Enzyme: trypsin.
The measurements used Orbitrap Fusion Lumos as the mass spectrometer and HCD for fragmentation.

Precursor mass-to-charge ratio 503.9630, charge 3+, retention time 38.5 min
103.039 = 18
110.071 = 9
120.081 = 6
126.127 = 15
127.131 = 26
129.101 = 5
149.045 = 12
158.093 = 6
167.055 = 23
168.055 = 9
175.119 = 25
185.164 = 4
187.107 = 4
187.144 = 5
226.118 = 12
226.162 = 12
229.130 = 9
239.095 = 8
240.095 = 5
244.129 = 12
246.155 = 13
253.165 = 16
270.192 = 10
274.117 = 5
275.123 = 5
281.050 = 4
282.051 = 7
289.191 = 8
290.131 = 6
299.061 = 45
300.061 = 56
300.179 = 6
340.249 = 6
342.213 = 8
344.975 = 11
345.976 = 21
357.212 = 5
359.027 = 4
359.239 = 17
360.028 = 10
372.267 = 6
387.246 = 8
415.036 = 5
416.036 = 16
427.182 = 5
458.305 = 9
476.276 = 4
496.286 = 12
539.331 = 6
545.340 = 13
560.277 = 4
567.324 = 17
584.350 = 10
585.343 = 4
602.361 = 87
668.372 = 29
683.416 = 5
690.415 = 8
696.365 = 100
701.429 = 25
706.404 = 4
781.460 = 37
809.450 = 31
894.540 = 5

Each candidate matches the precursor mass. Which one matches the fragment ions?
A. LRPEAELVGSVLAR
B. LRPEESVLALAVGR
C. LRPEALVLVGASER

(A)

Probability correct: 99%
Interpreted peaks: b6 696.37, y6 602.36, a7 781.46, b7 809.45, a6 668.37, y7 701.43, y1 175.12, y3 359.24, b5 567.32, b2-NH3 253.17, y5 545.34, y2 246.16, int(VGS) 244.13, int(VGS-H2O) 226.12, b4 496.29, b2 270.19, y6-H2O 584.35, y2-NH3 229.13, y4 458.31, y3-NH3 342.21, a5 539.33, y1-NH3 158.09, y7-H2O 683.42, int(LVGS) 357.21, int(PEAE) 427.18, int(SV) 187.11